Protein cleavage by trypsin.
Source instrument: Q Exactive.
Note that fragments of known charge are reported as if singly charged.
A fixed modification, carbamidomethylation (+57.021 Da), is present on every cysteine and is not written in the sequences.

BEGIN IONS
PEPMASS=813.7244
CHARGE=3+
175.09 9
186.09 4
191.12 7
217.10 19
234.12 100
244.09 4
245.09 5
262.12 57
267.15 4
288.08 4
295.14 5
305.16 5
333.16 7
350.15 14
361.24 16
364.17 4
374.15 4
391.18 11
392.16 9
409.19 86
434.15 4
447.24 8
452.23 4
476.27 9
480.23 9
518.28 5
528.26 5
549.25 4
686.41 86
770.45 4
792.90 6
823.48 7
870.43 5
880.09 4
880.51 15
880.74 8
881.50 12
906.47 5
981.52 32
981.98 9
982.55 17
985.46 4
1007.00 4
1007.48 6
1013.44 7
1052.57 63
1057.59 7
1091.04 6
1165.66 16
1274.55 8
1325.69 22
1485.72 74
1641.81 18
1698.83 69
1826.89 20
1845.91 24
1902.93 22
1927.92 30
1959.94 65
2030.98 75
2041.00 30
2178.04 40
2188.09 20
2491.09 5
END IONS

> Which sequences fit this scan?
NFFAGGFGGVCCIATGHPLDTIK (firm, 99%)

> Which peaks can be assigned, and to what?
- 361.24: y3
- 476.27: y4
- 686.41: y6
- 1052.57: y10
- 1165.66: y11
- 1325.69: y12
- 1485.72: y13
- 792.90: y14++
- 1641.81: y15
- 1698.83: y16
- 1845.91: y17
- 1902.93: y18
- 1959.94: y19
- 2030.98: y20
- 2178.04: y21
- 262.12: b2
- 409.19: b3
- 480.23: b4
- 518.28: y10-NH3++
- 1007.00: y20-H2O++
- 1007.48: y20-NH3++
- 245.09: b2-NH3
- 391.18: b3-H2O
- 392.16: b3-NH3
- 234.12: a2
- 452.23: a4
- 186.09: int AGG
- 267.15: int FF-CO
- 295.14: int FF
- 333.16: int FAGG
- 374.15: int GGVC
- 434.15: int CCI

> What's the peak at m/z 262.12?
Ion b2 is the peak at m/z 262.12: the first 2 residues (NF), charge 1+.

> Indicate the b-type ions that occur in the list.
b2, b3 and b4.